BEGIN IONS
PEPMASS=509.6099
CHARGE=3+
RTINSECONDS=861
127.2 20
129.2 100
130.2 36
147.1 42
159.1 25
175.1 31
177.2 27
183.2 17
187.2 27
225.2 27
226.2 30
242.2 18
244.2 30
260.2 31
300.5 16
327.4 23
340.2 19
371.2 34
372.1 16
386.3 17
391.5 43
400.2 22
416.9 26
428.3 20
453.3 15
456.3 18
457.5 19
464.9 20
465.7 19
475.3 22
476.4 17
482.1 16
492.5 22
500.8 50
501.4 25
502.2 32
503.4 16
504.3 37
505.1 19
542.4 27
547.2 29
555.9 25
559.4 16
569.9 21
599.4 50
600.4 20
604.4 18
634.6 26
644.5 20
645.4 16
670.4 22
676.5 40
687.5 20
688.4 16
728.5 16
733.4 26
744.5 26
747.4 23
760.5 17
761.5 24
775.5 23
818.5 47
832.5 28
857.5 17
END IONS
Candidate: RPSSNKEEPIELK [very strong, 99%]
Formula: C65H111N19O23 | Theoretical neutral mass: 1525.8100 Da | Bonds covered: 8 of 12 | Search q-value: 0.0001 | Residues whose order the peaks leave open: R1-N5
Peak identities: 129.2 -> a1 or y1-H2O, 599.4 -> y5, 147.1 -> y1, 371.2 -> y3-H2O, 502.2 -> y4, 260.2 -> y2, 226.2 -> a2, 542.4 -> b5, 634.6 -> b11²⁺, 400.2 -> b7²⁺ or a4, 670.4 -> b6, 569.9 -> b10²⁺, 600.4 -> y5 M+1, 464.9 -> b8²⁺, 242.2 -> y2-H2O, 857.5 -> y7, 728.5 -> y6

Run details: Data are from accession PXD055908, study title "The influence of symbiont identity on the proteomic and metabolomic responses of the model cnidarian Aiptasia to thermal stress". The origin of the sample is Exaiptasia diaphana. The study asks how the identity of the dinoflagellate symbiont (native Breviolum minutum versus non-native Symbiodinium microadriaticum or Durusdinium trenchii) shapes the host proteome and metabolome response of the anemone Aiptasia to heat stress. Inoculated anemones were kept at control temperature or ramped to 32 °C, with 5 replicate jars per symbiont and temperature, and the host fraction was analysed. Experimental condition: material: host tissue fraction (symbionts removed). Enzymatic digestion was performed using trypsin. Instrument = Orbitrap Fusion Lumos; fragmentation = HCD. Fragments were measured at unit resolution, so match them within 0.5 m/z.